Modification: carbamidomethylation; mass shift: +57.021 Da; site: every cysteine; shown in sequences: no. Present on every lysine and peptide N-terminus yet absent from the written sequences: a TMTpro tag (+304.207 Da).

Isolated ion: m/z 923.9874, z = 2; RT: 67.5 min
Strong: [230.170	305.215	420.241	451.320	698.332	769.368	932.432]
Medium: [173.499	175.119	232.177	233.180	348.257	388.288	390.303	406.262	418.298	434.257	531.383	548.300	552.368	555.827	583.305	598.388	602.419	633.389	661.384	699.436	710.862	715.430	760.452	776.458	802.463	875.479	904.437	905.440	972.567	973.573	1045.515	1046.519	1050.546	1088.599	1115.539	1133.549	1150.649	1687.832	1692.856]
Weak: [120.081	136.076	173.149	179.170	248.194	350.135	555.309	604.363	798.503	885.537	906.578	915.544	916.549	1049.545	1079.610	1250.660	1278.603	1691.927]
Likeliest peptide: DYDAYLSYTK
Assignment confidence: 99%
Modified residues: only the fixed ones; Molecular formula: C73[13C]14H129N13[15N]4O26; Calculated mass: 1845.9646 Da; Share of listed intensity explained: 42%; Cleavages seen: 9 of 9; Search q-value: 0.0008; Taxon: Rattus norvegicus; Neutral mass: 1845.960 Da
Peak assignments: 136.076 immonium Y | 305.215 whole tag | 350.135 internal-YDA | 420.241 b1 | 451.320 y1 | 552.368 y2 | 555.309 a2 | 583.305 b2 | 698.332 b3 | 715.430 y3 | 769.368 b4 | 802.463 y4 | 904.437 a5 | 915.544 y5 | 932.432 b5 | 1045.515 b6 | 1046.519 b6 M+1

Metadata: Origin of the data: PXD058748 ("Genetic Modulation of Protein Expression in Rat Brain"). Sample organism: Rattus norvegicus. Protease for the digest: trypsin. Note that the data were acquired on Orbitrap Fusion with HCD fragmentation.